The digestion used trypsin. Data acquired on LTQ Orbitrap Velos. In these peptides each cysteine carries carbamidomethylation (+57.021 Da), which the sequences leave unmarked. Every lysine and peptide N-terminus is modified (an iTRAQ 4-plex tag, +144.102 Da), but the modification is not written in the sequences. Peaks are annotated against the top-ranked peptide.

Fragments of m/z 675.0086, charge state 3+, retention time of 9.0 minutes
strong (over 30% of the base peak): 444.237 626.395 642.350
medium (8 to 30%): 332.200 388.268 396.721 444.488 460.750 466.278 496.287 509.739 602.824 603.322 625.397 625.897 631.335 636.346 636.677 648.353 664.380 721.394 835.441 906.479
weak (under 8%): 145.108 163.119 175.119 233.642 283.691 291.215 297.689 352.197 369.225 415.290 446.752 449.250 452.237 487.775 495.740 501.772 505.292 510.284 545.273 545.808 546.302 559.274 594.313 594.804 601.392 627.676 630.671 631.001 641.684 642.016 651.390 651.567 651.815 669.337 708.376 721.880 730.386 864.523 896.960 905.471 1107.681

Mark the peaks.
175.12 -> y1 | 369.23 -> y3 | 466.28 -> y4 | 233.64 -> y4^2 | 664.38 -> y6 | 721.39 -> y7 | 835.44 -> y8 | 906.48 -> y9 | 297.69 -> b3^2 | 509.74 -> b6^2 | 559.27 -> b7^2 | 651.82 -> b9^2 | 352.20 -> y3-NH3 | 449.25 -> y4-NH3 | 332.20 -> b4-H3PO4^2 | 396.72 -> b5-H3PO4^2 | 460.75 -> b6-H3PO4^2 | 510.28 -> b7-H3PO4^2 | 545.81 -> b8-H3PO4^2 | 602.82 -> b9-H3PO4^2 | 631.34 -> b10-H3PO4^2 | 730.39 -> b12-H3PO4^2 | 642.35 -> p-H3PO4^3 | 669.34 -> p-NH3^3 | 145.11 -> whole tag | 546.30 -> b8-H3PO4^2 M+1 | 603.32 -> b9-H3PO4^2 M+1

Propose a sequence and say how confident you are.
RRHS[+79.9663]EQVANGPTPPPR
Est. probability: 99%

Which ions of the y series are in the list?
y1, y3, y4, y6, y7, y8 and y9.